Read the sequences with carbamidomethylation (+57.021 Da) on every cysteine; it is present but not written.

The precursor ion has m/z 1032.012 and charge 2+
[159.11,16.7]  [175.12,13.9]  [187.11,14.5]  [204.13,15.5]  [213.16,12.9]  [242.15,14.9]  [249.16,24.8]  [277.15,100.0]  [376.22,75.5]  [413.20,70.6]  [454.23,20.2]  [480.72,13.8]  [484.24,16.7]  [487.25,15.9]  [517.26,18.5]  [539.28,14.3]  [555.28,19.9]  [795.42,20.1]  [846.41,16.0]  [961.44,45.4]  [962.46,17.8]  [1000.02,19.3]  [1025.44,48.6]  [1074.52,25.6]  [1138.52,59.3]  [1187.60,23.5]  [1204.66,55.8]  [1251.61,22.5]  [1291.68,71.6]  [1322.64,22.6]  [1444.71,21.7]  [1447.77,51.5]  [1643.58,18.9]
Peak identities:
mz,ion
159.11,a2
175.12,y1
187.11,b2
413.20,internal PSLD
484.24,internal PSLDA
555.28,internal PSLDAA
846.41,y8-64
961.44,y9-64
1000.02,parent-64^2
1025.44,y9
1074.52,y10-64
1138.52,y10
1187.60,y11-64
1251.61,y11
1322.64,y12
1444.71,y14-64
Putative peptide: SVAPSLDAALLDEM[+15.9949]VASMAR (moderate, 75%) or SVAPSLDAALLDEMVASM[+15.9949]AR (very low, 10%)
The fragments leave the site open.
Organism: Pseudomonas aeruginosa
Likely interfering peptide: YLVLQGVSPAQLELVSYGK [z=2] - y2 204.13, b2 277.15, y4 454.23, y7 795.42, y11 1204.66, y12 1291.68, y14 1447.77

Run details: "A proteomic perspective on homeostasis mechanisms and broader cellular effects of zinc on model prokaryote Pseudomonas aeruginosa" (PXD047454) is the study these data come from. The sample under study is from Pseudomonas aeruginosa PAO1. Proteomic study of how zinc availability affects Pseudomonas aeruginosa, comparing cultures grown in M9 minimal medium with or without 14.2 µM added Zn2+. Strain MPAO1 and a cntM knockout unable to make the zinc-complexing metabolite pseudopaline were used, with biological triplicates analysed by both DDA and DIA. Sample details: material: cells; medium: M9 minimal medium; time: 16 h (mid-log phase). Proteins were digested with trypsin. The peptides were measured on Q Exactive.